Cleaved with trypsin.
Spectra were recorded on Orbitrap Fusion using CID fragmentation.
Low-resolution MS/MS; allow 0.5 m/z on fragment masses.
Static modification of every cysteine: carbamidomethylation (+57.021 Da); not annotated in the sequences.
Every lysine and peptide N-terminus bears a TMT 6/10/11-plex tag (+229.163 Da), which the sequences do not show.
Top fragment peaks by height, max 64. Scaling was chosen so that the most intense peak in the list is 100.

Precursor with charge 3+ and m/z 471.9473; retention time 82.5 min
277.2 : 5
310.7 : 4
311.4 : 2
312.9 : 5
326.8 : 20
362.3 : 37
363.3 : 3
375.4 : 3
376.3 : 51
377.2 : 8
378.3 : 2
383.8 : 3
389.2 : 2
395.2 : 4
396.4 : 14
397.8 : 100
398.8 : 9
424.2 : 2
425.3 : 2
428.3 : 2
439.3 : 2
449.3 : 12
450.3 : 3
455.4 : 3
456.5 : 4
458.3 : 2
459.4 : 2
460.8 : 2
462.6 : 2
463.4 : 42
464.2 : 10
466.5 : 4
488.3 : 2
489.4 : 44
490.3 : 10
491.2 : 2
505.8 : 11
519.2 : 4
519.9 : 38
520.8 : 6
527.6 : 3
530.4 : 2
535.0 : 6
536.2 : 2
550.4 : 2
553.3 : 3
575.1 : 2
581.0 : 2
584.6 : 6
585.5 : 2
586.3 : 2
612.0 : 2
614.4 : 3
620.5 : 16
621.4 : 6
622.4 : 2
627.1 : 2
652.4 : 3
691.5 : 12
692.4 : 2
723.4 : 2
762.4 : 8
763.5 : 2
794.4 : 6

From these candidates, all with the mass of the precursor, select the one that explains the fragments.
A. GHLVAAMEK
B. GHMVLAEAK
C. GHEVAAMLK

The answer is C.

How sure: 99%
Fragment assignments:
376.3 → y1 +K
489.4 → y2 +L
620.5 → y3 +M
691.5 → y4 +A
762.4 → y5 +A
553.3 → b3 +GHE
652.4 → b4 +V
326.8 → b4++
723.4 → b5 +A
362.3 → b5++
794.4 → b6 +A
397.8 → b6++
463.4 → b7++ +M
519.9 → b8++ +L
396.4 → a2
377.2 → y1 isotope
490.3 → y2 isotope
621.4 → y3 isotope
692.4 → y4 isotope
763.5 → y5 isotope